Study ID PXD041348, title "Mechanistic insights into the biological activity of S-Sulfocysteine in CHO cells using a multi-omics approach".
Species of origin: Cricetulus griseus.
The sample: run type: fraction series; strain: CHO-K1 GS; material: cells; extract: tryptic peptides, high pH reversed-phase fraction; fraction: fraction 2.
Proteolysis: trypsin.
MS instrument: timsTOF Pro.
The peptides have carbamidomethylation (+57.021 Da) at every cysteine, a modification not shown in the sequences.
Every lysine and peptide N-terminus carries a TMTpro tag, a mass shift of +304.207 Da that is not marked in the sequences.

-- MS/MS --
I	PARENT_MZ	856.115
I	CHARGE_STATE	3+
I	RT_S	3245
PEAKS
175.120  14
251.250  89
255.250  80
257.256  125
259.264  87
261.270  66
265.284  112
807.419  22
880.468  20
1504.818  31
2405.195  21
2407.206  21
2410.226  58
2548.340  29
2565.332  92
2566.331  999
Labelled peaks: 175.120 (y1 +R); 1504.818 (y12); 880.468 (y15^2 +PSA); 807.419 (b5); 2566.331 (precursor)
Peptide matches:
1. SSAQEPSAPGKAEASGEQAR: weak
Observed mass: 2565.323 Da